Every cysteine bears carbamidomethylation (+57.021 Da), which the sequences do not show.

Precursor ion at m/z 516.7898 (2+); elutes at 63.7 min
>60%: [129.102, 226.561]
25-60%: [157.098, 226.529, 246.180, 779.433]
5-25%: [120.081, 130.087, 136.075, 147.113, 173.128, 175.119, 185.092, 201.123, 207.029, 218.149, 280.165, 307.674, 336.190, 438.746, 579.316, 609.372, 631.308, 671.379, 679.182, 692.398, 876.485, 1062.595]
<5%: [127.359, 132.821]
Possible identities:
  GVPSLFADVK (high)
Calculated mass: 1031.5651 Da | Mass error: -0.1 ppm | Intensity explained: 59% | Source protein: Uncharacterized protein (FOMPIDRAFT_1132135, S8DQM1) | Position in protein: 340-349 | Precursor neutral mass: 1031.565 Da | Order taken from the database: G1-V2, F6-D8
Fragment annotation: a2+ = 129.102 | y2+ = 246.180 | y7+ = 779.433 | b2+ = 157.098 | immonium F = 120.081 | y1+ = 147.113 | y8++ = 438.746 | int PSLFAD = 631.308 | y8+ = 876.485 | int PS = 185.092 | y5+ = 579.316 | y1-NH3+ = 130.087 | y6+ = 692.398 | int SL = 201.123 | int SL-CO = 173.128

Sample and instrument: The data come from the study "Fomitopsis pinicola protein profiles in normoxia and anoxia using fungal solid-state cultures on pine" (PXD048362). This one is from Fomitopsis pinicola. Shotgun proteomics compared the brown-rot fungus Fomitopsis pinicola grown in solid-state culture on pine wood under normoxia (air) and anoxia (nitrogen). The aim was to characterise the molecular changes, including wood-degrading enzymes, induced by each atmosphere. Proteolytic enzyme: trypsin. Acquired on Orbitrap Exploris 480.